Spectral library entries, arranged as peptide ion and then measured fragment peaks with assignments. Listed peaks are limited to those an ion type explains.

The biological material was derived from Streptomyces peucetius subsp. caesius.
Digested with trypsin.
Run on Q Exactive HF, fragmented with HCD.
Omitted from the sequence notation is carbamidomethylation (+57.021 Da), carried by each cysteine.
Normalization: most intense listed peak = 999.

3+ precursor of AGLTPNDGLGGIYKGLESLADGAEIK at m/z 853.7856
197.129	339	int(LT-H2O)
212.103	301	int(PN)
215.139	630	int(LT)
242.150	848	b3
254.151	259	int(GLT-H2O)
260.197	533	y2
272.161	420	int(GLT)
292.166	203	int(YK)
315.202	176	a4
325.187	490	b4-H2O
327.130	455	int(PND)
343.198	828	b4
371.233	156	y3-H2O
384.152	223	int(PNDG)
497.237	185	int(PNDGL)
517.299	999	y5
632.326	361	y6
703.363	515	y7
816.450	198	y8
860.962	286	y17++
903.479	462	y9
946.015	343	y19++
1003.529	155	y20++
1032.525	374	y10
1060.548	175	y21++
1109.077	980	y22++
1202.628	876	y12
1330.717	239	y13
1493.788	234	y14
1494.782	238	y14 M+1
How sure: 99%

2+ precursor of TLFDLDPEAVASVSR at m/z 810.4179
120.081	219	imm(F)
143.118	47	int(AV-CO)
171.112	37	int(AV)
175.120	83	y1
187.144	535	a2
197.129	41	b2-H2O
201.124	30	int(DL-CO)
215.139	329	b2
227.102	32	int(PE)
229.117	32	int(DL)
235.109	57	int(FD-CO)
262.151	33	y2
263.103	152	int(FD)
298.139	34	int(PEA)
344.145	28	int(DLD)
361.220	28	y3
362.206	32	b3
376.186	77	int(LFD)
448.250	31	y4
458.245	47	y9++
459.224	47	b4-H2O
477.235	60	b4
491.213	111	int(FDLD)
519.289	94	y5
618.357	54	y6
689.392	78	y7
897.471	30	y9-H2O
915.490	999	y9
1030.515	237	y10
1143.604	113	y11
1258.629	116	y12
1259.612	35	b12
1405.700	78	y13
How sure: 99%

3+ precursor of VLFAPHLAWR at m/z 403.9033
86.097	999	imm(L/I)
110.072	285	imm(H)
120.081	939	imm(F)
158.092	52	y1-NH3
159.092	111	imm(W)
175.120	365	y1
185.165	845	a2
191.118	315	int(FA-CO)
213.160	193	b2
219.113	98	int(FA)
223.155	118	int(HL-CO)
233.165	196	int(LF-CO)
235.120	578	int(PH)
251.150	121	int(HL)
261.159	143	int(LF)
306.155	58	int(APH)
341.693	800	y5++
348.201	62	int(PHL)
361.199	67	y2
390.219	672	y6++
432.235	412	y3
545.320	808	y4
682.378	240	y5
779.431	554	y6
850.469	153	y7
How sure: 99%